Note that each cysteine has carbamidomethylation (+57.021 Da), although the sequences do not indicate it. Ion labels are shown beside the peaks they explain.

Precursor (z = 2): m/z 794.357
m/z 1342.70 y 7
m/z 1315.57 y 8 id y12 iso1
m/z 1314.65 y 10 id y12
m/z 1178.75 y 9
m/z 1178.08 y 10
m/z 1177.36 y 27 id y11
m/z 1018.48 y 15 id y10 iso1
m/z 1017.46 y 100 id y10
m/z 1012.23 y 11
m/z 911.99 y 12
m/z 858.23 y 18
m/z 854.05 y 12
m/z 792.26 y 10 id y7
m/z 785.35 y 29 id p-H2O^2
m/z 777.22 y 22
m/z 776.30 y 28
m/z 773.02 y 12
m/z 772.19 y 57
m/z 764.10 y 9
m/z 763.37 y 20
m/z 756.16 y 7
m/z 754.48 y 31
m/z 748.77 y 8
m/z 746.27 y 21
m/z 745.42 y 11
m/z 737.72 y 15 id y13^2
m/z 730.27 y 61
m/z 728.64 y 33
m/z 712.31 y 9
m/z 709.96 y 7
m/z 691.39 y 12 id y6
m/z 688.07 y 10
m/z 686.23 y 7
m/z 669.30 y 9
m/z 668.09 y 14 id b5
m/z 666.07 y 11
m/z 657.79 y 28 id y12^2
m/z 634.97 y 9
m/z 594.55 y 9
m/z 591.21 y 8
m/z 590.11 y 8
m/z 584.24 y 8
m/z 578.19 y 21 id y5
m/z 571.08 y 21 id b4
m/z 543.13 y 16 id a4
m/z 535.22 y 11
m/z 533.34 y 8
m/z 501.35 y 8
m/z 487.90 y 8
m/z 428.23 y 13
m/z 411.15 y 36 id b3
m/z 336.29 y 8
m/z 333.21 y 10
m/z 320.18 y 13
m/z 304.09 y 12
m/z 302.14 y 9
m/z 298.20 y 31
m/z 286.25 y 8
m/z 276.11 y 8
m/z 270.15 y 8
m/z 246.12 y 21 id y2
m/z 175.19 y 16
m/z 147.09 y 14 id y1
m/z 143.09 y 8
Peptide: LCHCPGATIGCDVK
Confidence in the match: 99%
Lower-ranked matches: none in contention
Modified residues: only the fixed ones
Chemical formula: C64H106N20O21S3
Monoisotopic mass: 1586.7004 Da
Intensity explained: 37%
Backbone bonds with an ion: 10 of 13
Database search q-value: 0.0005
From protein: PHD finger protein 6 (PHF6, Q8IWS0)
Residues: 84-97
Species: Homo sapiens
Precursor neutral mass: 1586.699 Da
Cleavage: one end was not made by the enzyme

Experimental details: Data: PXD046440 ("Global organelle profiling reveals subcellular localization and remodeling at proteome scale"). Organisms in this study: Homo sapiens and Human coronavirus OC43. Conditions of this sample: strain: HEK293; material: cells. Proteins were cut into peptides with trypsin. MS/MS on Orbitrap Fusion Lumos, fragmentation by HCD. Fragment tolerance: 0.5 m/z.